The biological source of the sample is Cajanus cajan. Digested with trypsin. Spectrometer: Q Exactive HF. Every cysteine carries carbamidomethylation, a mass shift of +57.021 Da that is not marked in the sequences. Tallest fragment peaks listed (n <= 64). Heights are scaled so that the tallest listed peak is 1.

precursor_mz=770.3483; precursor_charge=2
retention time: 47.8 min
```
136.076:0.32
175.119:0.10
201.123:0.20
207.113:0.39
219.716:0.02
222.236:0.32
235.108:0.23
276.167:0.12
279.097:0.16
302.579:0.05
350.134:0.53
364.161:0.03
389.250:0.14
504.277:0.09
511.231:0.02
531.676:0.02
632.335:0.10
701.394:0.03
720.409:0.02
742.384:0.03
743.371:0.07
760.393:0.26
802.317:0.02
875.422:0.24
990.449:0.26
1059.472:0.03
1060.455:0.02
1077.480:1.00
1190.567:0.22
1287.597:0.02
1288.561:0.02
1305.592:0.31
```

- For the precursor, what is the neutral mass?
  M = (m/z − 1.00728) × 2 = 1538.682 Da.

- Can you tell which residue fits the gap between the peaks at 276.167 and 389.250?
  A difference of 113.083 is observed; it matches leucine or isoleucine (L/I), residue mass 113.084.

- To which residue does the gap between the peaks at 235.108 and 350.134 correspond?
  Delta = 115.026; match: aspartate (D) (residue mass 115.027).

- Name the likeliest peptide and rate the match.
  1. AYDISDDQQDITR, probability 99%

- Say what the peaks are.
  y9 1077.480
b3 350.134
a2 207.113
Y immonium 136.076
y11 1305.592
y6 760.393
y8 990.449
y7 875.422
b2 235.108
y10 1190.567
int. IS 201.123
int. YD 279.097
y3 389.250
y2 276.167
y1 175.119
y5 632.335
y4 504.277
y6-NH3 743.371
y6-H2O 742.384
y9-H2O 1059.472
y9-NH3 1060.455
y11-NH3 1288.561

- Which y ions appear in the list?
  y1, y2, y3, y4, y5, y6, y7, y8, y9, y10 and y11.

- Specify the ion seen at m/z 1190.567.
  At m/z 1190.567: y10, corresponding to the last 10 residues (ISDDQQDITR), charge 1+.